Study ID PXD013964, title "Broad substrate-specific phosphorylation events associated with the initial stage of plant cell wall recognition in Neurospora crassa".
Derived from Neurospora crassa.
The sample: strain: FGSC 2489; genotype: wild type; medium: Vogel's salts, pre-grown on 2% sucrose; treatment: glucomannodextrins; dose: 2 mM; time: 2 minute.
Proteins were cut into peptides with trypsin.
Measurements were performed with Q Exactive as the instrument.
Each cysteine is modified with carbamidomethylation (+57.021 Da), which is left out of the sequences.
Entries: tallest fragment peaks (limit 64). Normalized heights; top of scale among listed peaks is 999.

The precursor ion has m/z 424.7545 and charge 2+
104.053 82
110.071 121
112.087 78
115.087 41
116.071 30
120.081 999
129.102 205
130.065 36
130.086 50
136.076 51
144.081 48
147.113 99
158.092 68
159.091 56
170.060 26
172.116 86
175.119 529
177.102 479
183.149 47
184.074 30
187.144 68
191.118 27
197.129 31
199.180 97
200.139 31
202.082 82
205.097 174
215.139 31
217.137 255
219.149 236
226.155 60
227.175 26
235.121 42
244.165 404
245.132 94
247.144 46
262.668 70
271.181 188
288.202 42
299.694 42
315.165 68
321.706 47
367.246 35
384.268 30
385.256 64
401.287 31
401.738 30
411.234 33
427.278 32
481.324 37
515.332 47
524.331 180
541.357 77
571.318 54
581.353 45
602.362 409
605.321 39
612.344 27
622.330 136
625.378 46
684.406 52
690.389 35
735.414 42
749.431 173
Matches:
* VFSNLIR (moderate)
* VFSNLLR (very low)
Mass alone cannot separate the I and L versions.
Precursor neutral mass: 847.494 Da
Annotated peaks for the first candidate: 175.119 y1; 288.202 y2; 401.287 y3; 515.332 y4; 602.362 y5; 749.431 y6; 247.144 b2; 158.092 y1-17; 219.149 a2; 199.180 internal LI-28; 202.082 internal SN; 227.175 internal LI; 315.165 internal SNL; 112.087 Imm-R-17; 120.081 Imm-F